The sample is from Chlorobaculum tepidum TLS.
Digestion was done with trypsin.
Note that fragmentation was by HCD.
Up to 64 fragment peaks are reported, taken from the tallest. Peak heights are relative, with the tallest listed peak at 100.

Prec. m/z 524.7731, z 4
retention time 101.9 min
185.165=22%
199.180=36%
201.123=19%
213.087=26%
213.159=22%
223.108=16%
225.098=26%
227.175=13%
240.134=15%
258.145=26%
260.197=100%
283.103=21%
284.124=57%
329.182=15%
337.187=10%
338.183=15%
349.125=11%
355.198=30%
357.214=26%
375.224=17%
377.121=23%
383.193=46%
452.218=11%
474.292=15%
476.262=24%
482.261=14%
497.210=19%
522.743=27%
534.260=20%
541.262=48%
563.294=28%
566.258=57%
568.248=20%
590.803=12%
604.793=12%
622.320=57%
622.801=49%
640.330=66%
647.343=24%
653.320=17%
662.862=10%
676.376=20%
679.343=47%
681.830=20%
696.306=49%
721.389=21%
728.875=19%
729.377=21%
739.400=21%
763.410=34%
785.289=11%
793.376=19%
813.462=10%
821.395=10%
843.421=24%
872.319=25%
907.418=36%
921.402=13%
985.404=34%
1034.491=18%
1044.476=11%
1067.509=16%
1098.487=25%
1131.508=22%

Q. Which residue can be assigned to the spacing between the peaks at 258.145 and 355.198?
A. The observed gap, 97.053, agrees with the residue mass of proline (P), 97.053.

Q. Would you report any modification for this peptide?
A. The answer is yes: oxidation on M14.

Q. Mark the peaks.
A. 185.17 -> VL-CO internal, 199.18 -> LI-CO internal, 201.12 -> IS internal, 213.09 -> PD internal, 213.16 -> VL internal, 225.10 -> SH internal, 227.18 -> LI internal, 240.13 -> b2-H2O, 258.15 -> b2, 260.20 -> y2, 284.12 -> PDA internal, 337.19 -> b3-H2O, 338.18 -> ISH internal, 355.20 -> b3, 357.21 -> y3-H2O, 375.22 -> y3, 383.19 -> PDAV internal, 452.22 -> b4-H2O, 474.29 -> y4, 482.26 -> PDAVV internal, 522.74 -> y9 2+, 534.26 -> y10-CH4SO 2+, 541.26 -> b5, 566.26 -> y10 2+, 590.80 -> y11-CH4SO 2+, 622.32 -> b6-H2O, 622.80 -> y11 2+, 640.33 -> b6, 647.34 -> y12-CH4SO 2+, 679.34 -> y12 2+, 721.39 -> b7-H2O, 728.88 -> y13 2+, 729.38 -> y7-CH4SO, 739.40 -> b7, 793.38 -> y7, 843.42 -> y8-CH4SO, 907.42 -> y8, 1044.48 -> y9, 1067.51 -> y10-CH4SO, 1131.51 -> y10

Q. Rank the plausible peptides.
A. EKPDAVVLISHNGM[Oxidation]DVDIK
Estimated confidence: 0.99

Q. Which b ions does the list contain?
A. b2, b3, b5, b6 and b7.